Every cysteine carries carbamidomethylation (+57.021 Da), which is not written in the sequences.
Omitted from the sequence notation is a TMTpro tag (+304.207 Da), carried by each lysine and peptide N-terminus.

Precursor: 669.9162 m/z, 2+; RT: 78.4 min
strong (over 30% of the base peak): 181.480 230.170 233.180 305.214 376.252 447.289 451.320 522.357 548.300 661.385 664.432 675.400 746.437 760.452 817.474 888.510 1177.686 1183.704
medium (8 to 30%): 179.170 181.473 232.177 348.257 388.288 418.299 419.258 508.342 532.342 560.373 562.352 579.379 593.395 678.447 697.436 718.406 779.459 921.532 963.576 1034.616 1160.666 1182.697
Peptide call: AALDAAAK (high, 99%)
Monoisotopic mass: 1337.8164 Da; Precursor mass error: +1.1 ppm; Matched intensity: 48%; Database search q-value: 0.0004; Observed mass: 1337.818 Da
Labelled peaks:
mz,ion
305.214,whole tag
348.257,a1
376.252,b1
447.289,b2
451.320,y1
522.357,y2
560.373,b3
593.395,y3
664.432,y4
675.400,b4
746.437,b5
779.459,y5
817.474,b6
888.510,b7
963.576,y7

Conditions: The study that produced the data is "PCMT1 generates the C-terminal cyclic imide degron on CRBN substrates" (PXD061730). Species in the dataset: Homo sapiens and Mus musculus. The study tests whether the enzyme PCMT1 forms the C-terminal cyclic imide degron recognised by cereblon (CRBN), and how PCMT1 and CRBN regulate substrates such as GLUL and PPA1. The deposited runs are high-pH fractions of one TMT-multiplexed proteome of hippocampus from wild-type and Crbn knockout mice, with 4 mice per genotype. Experimental condition: run type: fraction series; material: hippocampus; tmt channels: wild type and Crbn knockout mice (4 each); fraction: 7. Proteolytic enzyme: trypsin. MS/MS on Orbitrap Eclipse, fragmentation by HCD.